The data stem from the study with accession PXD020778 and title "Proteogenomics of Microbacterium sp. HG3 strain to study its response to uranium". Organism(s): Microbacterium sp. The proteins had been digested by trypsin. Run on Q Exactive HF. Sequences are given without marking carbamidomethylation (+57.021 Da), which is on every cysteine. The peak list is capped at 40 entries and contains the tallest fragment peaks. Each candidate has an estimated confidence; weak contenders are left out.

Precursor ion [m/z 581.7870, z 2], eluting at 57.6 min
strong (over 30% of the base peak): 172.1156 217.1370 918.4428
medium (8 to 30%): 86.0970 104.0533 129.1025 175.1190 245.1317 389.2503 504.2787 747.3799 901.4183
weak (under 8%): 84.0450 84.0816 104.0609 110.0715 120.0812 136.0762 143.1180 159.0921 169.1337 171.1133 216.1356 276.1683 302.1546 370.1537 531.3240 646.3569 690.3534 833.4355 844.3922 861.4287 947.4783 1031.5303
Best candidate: MIGNGWDLTR (near certain)
PTMs: none; Chemical formula: C50H79N15O15S; Mass error: -0.5 ppm; Matched intensity: 81%; Bond coverage: 9 of 9; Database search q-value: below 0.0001; Protein: Threonine--tRNA ligase (thrS, A0AAD3X8C7); Residues the ladder does not order: none
Interpreted peaks:
| m/z | ion |
|---|---|
| 175.1190 | y1 |
| 276.1683 | y2 |
| 389.2503 | y3 |
| 504.2787 | y4 |
| 690.3534 | y5 |
| 747.3799 | y6 |
| 861.4287 | y7 |
| 918.4428 | y8 |
| 1031.5303 | y9 |
| 245.1317 | b2 |
| 302.1546 | b3 |
| 844.3922 | y7-NH3 |
| 901.4183 | y8-NH3 |
| 217.1370 | a2 |
| 143.1180 | IG-CO internal |
| 171.1133 | IG internal |
| 86.0970 | L/I immonium |
| 104.0533 | M immonium |
| 159.0921 | W immonium |